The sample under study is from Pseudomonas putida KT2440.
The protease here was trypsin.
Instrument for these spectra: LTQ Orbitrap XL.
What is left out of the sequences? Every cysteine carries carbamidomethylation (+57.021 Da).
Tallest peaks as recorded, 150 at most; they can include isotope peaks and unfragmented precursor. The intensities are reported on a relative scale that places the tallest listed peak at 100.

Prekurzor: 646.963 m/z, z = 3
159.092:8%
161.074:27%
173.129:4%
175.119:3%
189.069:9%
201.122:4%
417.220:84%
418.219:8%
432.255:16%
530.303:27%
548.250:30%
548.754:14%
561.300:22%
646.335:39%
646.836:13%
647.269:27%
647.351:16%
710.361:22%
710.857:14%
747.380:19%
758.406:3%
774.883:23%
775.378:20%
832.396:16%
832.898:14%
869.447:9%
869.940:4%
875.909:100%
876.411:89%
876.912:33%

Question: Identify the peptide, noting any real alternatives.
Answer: GMSDEQGRSPFWESLGR (99%)

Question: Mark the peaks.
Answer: 159.092 (W immonium), 161.074 (a2), 173.129 (int. SL-CO), 175.119 (y1), 189.069 (b2), 201.122 (int. SL), 432.255 (y4), 561.300 (y5), 710.361 (y12²⁺), 710.857 (y12²⁺ isotope), 747.380 (y6), 774.883 (y13²⁺), 775.378 (y13²⁺ isotope), 832.396 (y14²⁺), 832.898 (y14²⁺ isotope), 875.909 (y15²⁺), 876.411 (y15²⁺ isotope), 876.912 (y15²⁺ 2nd isotope)

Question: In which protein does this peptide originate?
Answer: Arginine N-succinyltransferase (astA-I, Q88EI3), residues 164 to 180.

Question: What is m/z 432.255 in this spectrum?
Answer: The peak at m/z 432.255 is y4: the last 4 residues (SLGR), charge 1+.

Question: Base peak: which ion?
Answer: At m/z 875.909 the ion is y15²⁺, which denotes the last 15 residues (SDEQGRSPFWESLGR), charge 2+.

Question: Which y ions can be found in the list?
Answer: y1, y4, y5, y6, y12, y13, y14 and y15.